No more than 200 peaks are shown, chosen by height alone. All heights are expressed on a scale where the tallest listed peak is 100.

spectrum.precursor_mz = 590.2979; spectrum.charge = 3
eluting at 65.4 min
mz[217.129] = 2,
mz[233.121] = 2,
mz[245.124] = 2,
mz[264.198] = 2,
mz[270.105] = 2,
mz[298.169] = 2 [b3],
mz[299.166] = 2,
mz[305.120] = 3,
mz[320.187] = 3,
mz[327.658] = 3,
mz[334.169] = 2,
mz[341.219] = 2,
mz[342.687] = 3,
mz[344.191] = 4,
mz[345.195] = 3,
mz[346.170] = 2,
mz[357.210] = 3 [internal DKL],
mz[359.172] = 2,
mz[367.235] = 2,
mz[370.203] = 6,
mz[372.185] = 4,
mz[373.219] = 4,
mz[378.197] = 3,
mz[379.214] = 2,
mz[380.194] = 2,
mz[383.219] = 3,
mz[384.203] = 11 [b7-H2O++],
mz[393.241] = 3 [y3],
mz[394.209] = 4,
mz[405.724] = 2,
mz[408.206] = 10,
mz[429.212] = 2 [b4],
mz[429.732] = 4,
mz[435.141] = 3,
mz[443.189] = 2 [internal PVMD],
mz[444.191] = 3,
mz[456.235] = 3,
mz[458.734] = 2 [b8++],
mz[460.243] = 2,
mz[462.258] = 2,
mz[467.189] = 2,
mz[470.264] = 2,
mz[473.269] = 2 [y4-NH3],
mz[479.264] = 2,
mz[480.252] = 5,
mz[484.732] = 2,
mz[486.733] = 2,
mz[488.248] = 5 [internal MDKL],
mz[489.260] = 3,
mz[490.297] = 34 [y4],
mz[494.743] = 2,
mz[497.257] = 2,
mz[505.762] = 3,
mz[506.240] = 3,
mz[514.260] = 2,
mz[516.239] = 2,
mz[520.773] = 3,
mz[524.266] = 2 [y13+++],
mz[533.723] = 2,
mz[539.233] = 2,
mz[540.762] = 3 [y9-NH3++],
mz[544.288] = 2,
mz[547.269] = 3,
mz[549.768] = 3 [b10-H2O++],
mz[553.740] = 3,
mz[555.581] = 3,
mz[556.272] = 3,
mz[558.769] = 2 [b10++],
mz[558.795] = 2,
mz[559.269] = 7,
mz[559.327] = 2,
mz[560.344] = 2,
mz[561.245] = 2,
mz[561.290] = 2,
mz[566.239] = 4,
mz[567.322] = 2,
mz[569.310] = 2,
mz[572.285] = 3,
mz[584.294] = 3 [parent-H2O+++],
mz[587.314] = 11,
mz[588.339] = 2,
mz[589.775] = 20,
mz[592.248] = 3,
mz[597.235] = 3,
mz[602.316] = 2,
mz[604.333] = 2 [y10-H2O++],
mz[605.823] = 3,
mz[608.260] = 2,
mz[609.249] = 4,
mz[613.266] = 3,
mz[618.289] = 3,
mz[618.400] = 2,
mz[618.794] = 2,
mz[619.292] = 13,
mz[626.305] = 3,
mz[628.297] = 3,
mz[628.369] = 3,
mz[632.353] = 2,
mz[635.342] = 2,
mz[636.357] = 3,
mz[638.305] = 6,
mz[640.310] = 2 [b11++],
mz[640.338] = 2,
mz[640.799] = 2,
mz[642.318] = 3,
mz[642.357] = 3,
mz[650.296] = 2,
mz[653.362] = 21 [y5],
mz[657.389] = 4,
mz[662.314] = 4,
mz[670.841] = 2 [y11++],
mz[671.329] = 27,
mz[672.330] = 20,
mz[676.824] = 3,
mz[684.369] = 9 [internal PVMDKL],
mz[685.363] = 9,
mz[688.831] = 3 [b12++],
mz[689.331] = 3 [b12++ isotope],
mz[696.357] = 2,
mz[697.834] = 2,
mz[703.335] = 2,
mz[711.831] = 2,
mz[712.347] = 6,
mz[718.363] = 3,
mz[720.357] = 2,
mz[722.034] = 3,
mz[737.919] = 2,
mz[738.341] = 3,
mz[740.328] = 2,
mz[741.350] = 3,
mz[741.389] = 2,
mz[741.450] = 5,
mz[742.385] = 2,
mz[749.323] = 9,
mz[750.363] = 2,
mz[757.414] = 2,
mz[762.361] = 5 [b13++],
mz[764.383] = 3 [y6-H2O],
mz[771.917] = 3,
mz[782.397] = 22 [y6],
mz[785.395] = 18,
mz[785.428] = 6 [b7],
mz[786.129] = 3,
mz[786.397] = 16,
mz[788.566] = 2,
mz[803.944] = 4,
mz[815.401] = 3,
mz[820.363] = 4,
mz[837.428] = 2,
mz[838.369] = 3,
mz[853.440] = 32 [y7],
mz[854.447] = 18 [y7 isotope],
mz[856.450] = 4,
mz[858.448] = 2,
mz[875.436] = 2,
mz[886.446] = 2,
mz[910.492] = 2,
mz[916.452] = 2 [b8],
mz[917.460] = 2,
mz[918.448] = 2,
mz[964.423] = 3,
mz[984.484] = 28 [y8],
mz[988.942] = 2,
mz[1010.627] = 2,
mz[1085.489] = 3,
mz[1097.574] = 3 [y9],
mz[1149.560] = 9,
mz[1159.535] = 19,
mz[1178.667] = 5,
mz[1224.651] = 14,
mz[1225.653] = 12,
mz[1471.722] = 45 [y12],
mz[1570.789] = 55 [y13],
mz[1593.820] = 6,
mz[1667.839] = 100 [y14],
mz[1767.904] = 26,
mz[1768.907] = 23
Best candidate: TPVMDKLMAEYPFVK
Confidence: near certain
Formula: C82H129N17O22S2 | Precursor mass error: -12.5 ppm | Intensity explained: 42% | Bonds covered: 12 of 14 | Precursor neutral mass: 1767.872 Da | Order taken from the database: D5-K6, V14-K15

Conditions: The digest was prepared with trypsin.